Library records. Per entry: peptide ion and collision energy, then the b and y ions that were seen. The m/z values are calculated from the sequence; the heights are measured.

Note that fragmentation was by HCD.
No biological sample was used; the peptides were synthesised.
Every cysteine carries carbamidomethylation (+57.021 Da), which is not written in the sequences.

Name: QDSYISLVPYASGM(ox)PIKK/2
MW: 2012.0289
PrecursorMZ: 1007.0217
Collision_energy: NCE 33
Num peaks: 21
147.113 1 y1
244.093 17 b2
275.208 6 y2
331.125 19 b3
485.345 24 y4
494.188 17 b4
554.297 2 y10++
607.272 10 b5
632.380 1 y5
689.401 4 y6
694.304 6 b6
776.433 7 y7
807.388 5 b7
847.471 6 y8
906.457 3 b8
1010.534 3 y9
1107.587 100 y10
1206.655 21 y11
1319.739 6 y12
1406.771 15 y13
1519.855 3 y14

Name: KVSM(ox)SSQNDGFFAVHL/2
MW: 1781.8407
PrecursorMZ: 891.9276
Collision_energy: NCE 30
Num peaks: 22
228.171 4 b2
269.161 100 y2
315.203 4 b3
368.229 13 y3
439.266 11 y4
586.335 8 y5
599.264 5 b11++
636.302 2 b6
672.798 3 b12++
708.317 3 b13++
764.361 2 b7
790.425 11 y7
826.380 13 b15++
993.431 7 b9
1019.495 6 y9
1050.452 4 b10
1147.553 4 y10
1197.521 8 b11
1234.585 3 y11
1321.617 5 y12
1415.626 4 b13
1514.694 6 b14

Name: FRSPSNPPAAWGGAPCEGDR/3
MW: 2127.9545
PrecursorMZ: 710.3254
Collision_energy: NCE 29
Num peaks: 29
175.119 17 y1
347.167 9 y3
367.150 39 y6++
393.698 19 b7++
402.669 4 y7++
442.225 14 b8++
476.210 6 y4
477.743 26 b9++
513.262 31 b10++
552.730 6 y10++
606.301 28 b11++
634.812 20 b12++
636.241 8 y5
663.323 13 b13++
689.337 84 b6
698.841 15 b14++
720.820 47 y14++
733.293 92 y6
804.331 4 y7
861.352 41 y8
918.373 100 y9
954.479 17 b9
1025.516 53 b10
1104.453 31 y10
1175.490 10 y11
1211.596 6 b11
1246.527 5 y12
1343.580 8 y13
1396.676 5 b14

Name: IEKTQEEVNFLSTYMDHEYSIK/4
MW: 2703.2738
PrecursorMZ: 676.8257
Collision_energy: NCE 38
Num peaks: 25
147.113 100 y1
243.134 38 b2
260.197 27 y2
347.229 24 y3
371.229 9 b3
388.701 13 y6++
429.714 15 b7++
472.277 13 b4
510.292 41 y4
511.734 11 y8++
593.266 33 y9++
616.294 37 y15+++
639.335 41 y5
643.790 28 y10++
687.306 49 y11++
729.378 27 b6
743.848 16 y12++
776.394 53 y6
858.420 35 b7
891.421 45 y7
1022.461 61 y8
1071.532 13 b9
1185.525 28 y9
1286.572 19 y10
1373.604 56 y11

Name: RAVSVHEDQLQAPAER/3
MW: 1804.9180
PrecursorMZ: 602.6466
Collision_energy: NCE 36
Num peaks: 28
175.119 23 y1
236.629 7 y4++
304.162 2 y2
325.690 48 b6++
327.214 4 b3
375.199 4 y3
390.212 28 b7++
414.246 11 b4
447.725 100 b8++
472.251 49 y4
511.754 78 b9++
513.314 82 b5
543.289 50 y5
568.296 15 b10++
632.326 12 b11++
647.313 5 y11++
650.373 25 b6
667.844 2 b12++
671.347 58 y6
779.416 5 b7
784.431 33 y7
894.443 21 b8
912.490 22 y8
1022.501 6 b9
1027.517 24 y9
1135.585 1 b10
1156.559 14 y10
1293.618 1 y11

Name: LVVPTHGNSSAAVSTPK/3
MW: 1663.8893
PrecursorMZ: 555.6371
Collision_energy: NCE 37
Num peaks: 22
147.113 17 y1
213.160 94 b2
244.166 100 y2
312.228 3 b3
345.213 13 y3
432.245 18 y4
531.314 10 y5
578.291 56 y12++
602.351 11 y6
628.815 13 y13++
673.388 7 y7
677.341 38 y14++
726.876 16 y15++
760.420 6 y8
847.452 6 y9
961.495 8 y10
1018.516 32 y11
1063.553 1 b11
1134.590 1 b12
1155.575 6 y12
1256.623 5 y13
1353.676 1 y14

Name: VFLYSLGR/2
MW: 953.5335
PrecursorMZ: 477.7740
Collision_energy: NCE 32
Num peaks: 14
175.119 7 y1
232.140 4 y2
247.144 60 b2
298.164 1 y5++
345.224 6 y3
354.706 1 y6++
360.228 5 b3
428.240 1 y7++
432.257 38 y4
523.292 1 b4
595.320 79 y5
708.404 100 y6
723.408 1 b6
855.472 19 y7

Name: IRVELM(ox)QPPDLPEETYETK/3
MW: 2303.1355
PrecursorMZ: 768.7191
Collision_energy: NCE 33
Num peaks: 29
147.113 7 y1
248.160 26 y2
270.192 5 b2
306.197 4 b5++
369.261 2 b3
377.203 7 y3
379.715 21 b6++
443.744 8 b7++
492.271 4 b8++
498.303 25 b4
498.730 28 y8++
540.266 13 y4
555.272 3 y9++
598.311 1 b10++
611.388 55 b5
641.314 18 y5
661.312 8 y11++
709.838 56 y12++
758.423 57 b6
770.357 17 y6
886.482 100 b7
899.399 15 y7
996.452 88 y8
1109.536 16 y9
1195.614 22 b10
1224.563 10 y10
1308.698 7 b11
1321.616 32 y11
1418.669 20 y12

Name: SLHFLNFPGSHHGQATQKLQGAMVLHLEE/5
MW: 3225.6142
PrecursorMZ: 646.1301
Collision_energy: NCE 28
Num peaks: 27
148.060 8 y1
201.123 9 b2
243.129 17 b4++
277.103 8 y2
338.182 27 b3
356.692 7 b6++
390.187 8 y3
430.227 11 b7++
485.251 30 b4
527.246 25 y4
598.335 29 b5
640.330 20 y5
684.371 15 y12++
709.697 7 y19+++
712.378 92 b6
739.398 22 y6
780.379 6 b14++
786.401 12 b22+++
790.066 100 y22+++
815.897 7 b15++
859.446 30 b7
870.439 20 y7
926.983 8 y17++
941.476 9 y8
995.512 9 y18++
998.498 22 y9
1126.556 13 y10

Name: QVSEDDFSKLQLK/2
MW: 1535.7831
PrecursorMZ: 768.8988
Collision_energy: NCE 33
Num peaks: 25
147.113 32 y1
228.134 43 b2
260.197 40 y2
315.166 7 b3
388.255 21 y3
432.271 7 y7++
489.785 7 y8++
501.340 40 y4
547.298 12 y9++
575.275 2 b10++
611.819 9 y10++
629.434 19 y5
655.335 38 y11++
695.846 6 b12++
704.870 13 y12++
716.466 35 y6
863.535 32 y7
978.562 27 y8
1093.589 36 y9
1149.542 7 b10
1222.631 15 y10
1277.601 3 b11
1309.663 100 y11
1390.685 4 b12
1408.732 5 y12

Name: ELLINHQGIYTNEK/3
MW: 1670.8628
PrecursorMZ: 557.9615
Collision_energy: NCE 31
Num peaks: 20
147.113 15 y1
243.134 32 b2
276.155 11 y2
327.658 6 y5++
356.218 5 b3
390.198 20 y3
476.740 1 y8++
491.246 35 y4
545.270 51 y9++
602.291 100 y10++
654.309 78 y5
658.833 83 y11++
715.375 72 y12++
767.393 10 y6
771.917 3 y13++
824.415 50 y7
952.473 29 y8
1018.568 1 b9
1089.532 8 y9
1203.575 6 y10

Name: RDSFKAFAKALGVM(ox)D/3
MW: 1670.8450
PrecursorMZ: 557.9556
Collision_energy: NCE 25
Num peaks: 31
134.045 10 y1
272.135 2 b2
281.080 50 y2
317.669 4 b5++
353.188 15 b6++
380.149 3 y3
426.722 12 b7++
437.170 8 y4
462.240 5 b8++
484.250 1 y9++
506.236 13 b4
519.768 2 y10++
526.288 8 b9++
550.254 2 y5
561.806 10 b10++
583.816 2 y11++
618.348 28 b11++
621.291 1 y6
634.331 17 b5
646.859 11 b12++
696.393 100 b13++
700.866 2 y13++
705.368 5 b6
749.386 5 y7
769.911 7 b14++
820.423 8 y8
852.436 1 b7
923.473 2 b8
967.492 8 y9
1038.529 4 y10
1051.568 1 b9

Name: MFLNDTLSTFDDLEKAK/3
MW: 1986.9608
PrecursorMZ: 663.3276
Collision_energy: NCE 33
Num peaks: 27
147.113 33 y1
218.150 33 y2
279.116 68 b2
346.245 30 y3
392.200 12 b3
475.287 17 y4
483.251 9 y8++
533.774 6 y9++
577.290 17 y10++
588.372 29 y5
621.270 6 b5
633.832 13 y11++
684.356 14 y12++
703.398 25 y6
722.318 6 b6
741.870 13 y13++
798.891 21 y14++
818.425 54 y7
855.433 25 y15++
928.967 12 y16++
965.494 53 y8
1066.542 47 y9
1153.573 100 y10
1266.658 36 y11
1367.705 13 y12
1482.732 9 y13
1596.775 5 y14